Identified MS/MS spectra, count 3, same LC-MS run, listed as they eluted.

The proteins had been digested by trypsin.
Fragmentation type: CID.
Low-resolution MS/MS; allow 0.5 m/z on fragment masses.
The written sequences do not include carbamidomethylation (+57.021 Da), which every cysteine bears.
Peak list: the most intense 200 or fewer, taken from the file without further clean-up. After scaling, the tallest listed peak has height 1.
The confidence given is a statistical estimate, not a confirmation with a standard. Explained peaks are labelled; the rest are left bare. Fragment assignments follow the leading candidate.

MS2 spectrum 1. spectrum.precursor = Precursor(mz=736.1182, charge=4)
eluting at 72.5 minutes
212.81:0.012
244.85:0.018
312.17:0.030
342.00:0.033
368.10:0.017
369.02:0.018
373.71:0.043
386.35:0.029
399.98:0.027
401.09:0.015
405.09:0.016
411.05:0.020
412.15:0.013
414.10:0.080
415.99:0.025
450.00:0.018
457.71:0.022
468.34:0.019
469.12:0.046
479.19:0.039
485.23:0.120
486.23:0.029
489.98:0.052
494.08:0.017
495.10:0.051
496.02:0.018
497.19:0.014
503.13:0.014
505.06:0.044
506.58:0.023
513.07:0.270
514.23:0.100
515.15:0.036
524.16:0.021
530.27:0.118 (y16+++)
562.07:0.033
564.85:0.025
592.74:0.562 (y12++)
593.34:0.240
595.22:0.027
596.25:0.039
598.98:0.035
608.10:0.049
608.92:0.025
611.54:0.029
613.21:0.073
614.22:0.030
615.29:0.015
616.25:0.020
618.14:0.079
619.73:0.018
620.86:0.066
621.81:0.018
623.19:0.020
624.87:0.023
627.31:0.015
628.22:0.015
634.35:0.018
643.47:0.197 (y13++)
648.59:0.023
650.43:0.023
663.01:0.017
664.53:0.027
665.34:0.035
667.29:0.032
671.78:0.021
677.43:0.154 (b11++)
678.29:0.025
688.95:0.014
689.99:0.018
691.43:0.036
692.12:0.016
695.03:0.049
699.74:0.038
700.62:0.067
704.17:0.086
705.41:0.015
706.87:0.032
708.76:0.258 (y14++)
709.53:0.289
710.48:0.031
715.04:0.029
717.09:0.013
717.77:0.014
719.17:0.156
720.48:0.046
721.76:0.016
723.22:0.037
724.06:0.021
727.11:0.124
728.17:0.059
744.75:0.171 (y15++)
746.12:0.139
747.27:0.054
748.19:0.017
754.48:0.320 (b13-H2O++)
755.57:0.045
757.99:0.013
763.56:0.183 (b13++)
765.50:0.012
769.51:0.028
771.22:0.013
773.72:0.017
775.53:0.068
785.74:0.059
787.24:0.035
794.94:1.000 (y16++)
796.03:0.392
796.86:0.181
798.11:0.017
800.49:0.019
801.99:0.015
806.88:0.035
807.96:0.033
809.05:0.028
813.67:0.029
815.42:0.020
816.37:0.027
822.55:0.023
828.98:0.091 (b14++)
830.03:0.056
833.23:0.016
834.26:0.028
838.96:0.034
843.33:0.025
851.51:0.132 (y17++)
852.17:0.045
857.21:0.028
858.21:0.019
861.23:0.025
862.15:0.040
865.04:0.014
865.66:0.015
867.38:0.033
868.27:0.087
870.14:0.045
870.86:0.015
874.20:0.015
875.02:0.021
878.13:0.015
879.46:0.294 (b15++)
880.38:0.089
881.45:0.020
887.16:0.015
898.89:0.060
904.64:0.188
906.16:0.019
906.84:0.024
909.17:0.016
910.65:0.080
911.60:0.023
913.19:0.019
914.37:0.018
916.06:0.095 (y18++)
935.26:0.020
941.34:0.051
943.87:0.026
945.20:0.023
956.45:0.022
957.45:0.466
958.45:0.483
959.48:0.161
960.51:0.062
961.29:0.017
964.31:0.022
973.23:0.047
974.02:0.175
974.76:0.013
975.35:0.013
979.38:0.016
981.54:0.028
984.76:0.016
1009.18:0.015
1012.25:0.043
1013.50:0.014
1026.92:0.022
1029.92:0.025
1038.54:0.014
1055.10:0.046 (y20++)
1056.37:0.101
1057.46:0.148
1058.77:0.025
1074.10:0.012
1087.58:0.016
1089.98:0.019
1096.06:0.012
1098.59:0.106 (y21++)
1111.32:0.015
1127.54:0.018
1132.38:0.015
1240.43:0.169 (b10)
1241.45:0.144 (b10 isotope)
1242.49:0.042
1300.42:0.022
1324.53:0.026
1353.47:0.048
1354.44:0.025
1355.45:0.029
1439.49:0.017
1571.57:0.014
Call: IVEYLQSYDEITAMTGDGVNDAPALKK (very high)
Monoisotopic mass: 2940.4427 Da
Intensity explained: 32%
Order taken from the database: I1-Q6, Y8-D9, G16-K27

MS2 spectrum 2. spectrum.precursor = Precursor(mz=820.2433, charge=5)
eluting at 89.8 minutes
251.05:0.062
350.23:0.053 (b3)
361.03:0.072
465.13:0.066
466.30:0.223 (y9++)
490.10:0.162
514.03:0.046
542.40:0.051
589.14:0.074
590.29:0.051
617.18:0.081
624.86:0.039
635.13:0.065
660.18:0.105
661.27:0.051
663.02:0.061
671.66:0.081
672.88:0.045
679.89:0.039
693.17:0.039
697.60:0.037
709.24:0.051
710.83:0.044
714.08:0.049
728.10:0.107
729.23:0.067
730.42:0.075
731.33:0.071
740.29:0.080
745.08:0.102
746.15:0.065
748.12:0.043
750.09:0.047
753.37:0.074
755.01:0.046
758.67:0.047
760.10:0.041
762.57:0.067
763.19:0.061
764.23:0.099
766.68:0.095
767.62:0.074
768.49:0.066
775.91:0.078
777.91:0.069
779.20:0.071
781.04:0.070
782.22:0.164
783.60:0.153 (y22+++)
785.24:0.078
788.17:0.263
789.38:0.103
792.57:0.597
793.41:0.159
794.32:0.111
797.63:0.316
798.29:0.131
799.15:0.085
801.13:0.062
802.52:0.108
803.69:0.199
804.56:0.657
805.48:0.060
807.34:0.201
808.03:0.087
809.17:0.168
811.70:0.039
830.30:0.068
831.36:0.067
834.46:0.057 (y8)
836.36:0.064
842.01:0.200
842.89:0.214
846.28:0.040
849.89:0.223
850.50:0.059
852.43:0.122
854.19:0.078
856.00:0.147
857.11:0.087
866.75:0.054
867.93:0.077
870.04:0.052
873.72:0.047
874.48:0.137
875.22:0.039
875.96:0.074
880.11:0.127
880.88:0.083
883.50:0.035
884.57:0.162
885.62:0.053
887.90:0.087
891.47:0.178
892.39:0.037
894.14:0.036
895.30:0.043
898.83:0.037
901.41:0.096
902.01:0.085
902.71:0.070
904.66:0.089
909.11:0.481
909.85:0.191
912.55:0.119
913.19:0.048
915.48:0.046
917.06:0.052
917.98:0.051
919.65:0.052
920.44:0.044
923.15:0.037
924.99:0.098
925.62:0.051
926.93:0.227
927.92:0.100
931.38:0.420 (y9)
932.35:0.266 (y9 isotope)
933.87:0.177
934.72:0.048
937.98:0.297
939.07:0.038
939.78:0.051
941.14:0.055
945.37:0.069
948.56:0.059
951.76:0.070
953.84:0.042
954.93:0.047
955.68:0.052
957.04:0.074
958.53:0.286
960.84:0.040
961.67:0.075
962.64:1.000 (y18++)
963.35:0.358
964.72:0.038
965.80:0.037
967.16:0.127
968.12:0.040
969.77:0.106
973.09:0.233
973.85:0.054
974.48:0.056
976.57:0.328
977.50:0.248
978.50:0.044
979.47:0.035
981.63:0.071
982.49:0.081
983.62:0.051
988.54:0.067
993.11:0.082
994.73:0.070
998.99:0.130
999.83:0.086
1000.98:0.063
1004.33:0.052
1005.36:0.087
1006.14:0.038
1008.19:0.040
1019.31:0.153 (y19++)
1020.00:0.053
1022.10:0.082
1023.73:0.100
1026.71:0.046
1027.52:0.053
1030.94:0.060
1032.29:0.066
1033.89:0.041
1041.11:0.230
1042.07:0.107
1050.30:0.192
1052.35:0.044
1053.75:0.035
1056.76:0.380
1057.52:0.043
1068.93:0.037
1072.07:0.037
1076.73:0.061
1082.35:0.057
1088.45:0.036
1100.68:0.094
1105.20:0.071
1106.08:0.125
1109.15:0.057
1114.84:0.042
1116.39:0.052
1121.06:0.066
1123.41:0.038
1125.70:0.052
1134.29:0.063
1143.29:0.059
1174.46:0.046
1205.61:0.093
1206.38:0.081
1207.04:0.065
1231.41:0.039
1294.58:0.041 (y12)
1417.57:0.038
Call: LHVDPENFRLLGNMIVIVLGHHLGKDFTPAAQAAFQK (high)
Monoisotopic mass: 4096.1833 Da
Intensity explained: 12%
Order taken from the database: L1-V3, D4-I15, V16-V18, G20-K25, D26-T28, A30-K37

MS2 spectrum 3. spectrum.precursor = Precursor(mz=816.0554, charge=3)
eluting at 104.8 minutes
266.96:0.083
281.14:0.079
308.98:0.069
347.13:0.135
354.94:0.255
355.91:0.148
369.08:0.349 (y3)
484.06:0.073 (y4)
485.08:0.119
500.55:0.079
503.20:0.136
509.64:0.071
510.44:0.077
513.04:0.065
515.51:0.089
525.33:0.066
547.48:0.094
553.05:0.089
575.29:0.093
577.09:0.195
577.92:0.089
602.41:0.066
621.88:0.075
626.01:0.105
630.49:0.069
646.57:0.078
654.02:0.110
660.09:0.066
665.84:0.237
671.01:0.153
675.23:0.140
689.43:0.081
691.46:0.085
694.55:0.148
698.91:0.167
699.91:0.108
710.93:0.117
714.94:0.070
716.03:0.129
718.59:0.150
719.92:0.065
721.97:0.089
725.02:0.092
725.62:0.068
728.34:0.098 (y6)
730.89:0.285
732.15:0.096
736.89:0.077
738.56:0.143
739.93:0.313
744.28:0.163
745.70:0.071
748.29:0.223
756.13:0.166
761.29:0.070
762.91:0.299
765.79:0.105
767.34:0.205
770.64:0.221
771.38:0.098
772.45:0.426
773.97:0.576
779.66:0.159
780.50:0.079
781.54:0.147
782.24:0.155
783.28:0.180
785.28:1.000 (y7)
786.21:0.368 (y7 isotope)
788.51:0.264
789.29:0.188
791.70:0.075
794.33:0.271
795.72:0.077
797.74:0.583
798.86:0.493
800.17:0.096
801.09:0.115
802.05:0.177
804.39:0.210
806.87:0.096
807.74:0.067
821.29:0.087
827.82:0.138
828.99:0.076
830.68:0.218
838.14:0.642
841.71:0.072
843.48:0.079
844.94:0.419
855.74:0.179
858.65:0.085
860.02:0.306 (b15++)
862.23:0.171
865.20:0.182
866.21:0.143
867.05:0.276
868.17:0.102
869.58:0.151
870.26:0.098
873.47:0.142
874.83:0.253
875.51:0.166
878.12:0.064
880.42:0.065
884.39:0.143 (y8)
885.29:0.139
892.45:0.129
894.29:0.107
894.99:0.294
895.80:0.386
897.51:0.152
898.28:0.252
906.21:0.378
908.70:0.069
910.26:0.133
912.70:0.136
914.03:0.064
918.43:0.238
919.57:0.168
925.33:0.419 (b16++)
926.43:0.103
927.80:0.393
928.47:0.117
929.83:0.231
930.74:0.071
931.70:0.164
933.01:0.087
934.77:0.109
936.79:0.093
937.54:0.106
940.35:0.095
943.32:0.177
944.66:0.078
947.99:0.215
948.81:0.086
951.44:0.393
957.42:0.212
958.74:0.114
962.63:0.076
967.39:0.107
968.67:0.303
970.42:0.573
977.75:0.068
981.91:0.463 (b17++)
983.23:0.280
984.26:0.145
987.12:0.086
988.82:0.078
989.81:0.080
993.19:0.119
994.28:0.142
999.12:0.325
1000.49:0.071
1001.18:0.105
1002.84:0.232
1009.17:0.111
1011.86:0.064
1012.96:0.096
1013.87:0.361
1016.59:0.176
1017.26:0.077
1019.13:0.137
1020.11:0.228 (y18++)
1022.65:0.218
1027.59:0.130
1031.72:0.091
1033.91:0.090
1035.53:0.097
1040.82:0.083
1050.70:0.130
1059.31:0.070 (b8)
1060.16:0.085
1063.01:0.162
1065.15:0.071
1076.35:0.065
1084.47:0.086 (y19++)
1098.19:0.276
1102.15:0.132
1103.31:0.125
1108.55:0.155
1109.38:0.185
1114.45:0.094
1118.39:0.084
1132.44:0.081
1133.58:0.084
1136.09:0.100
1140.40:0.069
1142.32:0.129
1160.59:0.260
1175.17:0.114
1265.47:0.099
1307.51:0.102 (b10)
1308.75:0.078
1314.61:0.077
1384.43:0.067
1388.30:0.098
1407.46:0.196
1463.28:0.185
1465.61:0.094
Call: FMEYEMDLTFVGVVGMLDPPR (high)
Monoisotopic mass: 2445.1419 Da
Intensity explained: 11%
Order taken from the database: F1-M2, Y4-L8, T9-F10, V11-V13, P19-R21